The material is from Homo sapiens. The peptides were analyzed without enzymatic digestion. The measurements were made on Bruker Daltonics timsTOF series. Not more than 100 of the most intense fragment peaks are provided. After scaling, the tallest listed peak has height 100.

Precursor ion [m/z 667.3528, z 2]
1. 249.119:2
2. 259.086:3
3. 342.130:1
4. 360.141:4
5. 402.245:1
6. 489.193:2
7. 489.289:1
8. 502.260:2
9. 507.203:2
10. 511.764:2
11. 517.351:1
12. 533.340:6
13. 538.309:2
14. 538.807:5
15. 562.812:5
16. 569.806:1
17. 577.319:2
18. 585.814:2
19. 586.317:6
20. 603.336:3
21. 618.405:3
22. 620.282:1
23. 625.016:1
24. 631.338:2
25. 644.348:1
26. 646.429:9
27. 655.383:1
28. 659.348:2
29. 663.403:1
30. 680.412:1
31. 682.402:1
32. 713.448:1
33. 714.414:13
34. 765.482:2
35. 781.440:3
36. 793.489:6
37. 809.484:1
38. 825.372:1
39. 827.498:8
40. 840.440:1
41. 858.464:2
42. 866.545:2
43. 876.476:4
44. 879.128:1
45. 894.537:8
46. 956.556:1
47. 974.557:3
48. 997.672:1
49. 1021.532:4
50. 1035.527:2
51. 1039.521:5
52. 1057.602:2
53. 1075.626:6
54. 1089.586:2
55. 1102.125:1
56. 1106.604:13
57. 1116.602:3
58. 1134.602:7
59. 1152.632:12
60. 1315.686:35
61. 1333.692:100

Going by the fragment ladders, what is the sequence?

Neutral precursor mass: 1332.691 Da, from m/z 667.3528 at charge 2+.

Series: y; read from: C-terminus; start: water plus a proton (19.018):
y? 586.317: +567.299 = residues not identified by this step
y? 714.414: +128.097 = K
y? 827.498: +113.084 = L/I
y? 974.557: +147.059 = F
MH+ exceeds the last y ion by 359.14, corresponding to residues not identified by this step

b series, N-terminal residue first, counted from a proton (1.007):
b2 259.086: +258.079 = a gap consistent with E + E
b3 360.141: +101.055 = T
b4 507.203: +147.062 = F
b5 620.282: +113.079 = L/I
b7 876.476: +256.194 = a gap consistent with K + K
b8 1039.521: +163.045 = Y
From the last b ion to the whole peptide (MH+, less water): 276.17 = maybe L/I + Y; order not shown

The complement of y 586.317 lies 128.09 from b 876.476: K

Combined: {258.079}TFLKKY{276.17}. These steps give only the mass of each gap. L = Leu or Ile.

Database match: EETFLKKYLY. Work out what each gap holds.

EE weighs 258.085, for the gap of 258.079.
LY weighs 276.147, for the gap of 276.17.
Peptide mass: 1332.697 Da (calculated).

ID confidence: 0.99
Fragment assignments:
prec	1333.692
y5	714.414
b9	1152.632
y6	827.498
b9-H2O	1134.602
y4	586.317
internal LKKY	533.340
y8	1075.626
b8	1039.521
b7	876.476
b8-H2O	1021.532
b3	360.141
y7	974.557
b2	259.086
y8-H2O	1057.602
b8-NH3 2+	511.764
b7-H2O	858.464
b4-H2O	489.193
y8 2+	538.309
b4	507.203
internal FLKK	517.351
b3-H2O	342.130
b5	620.282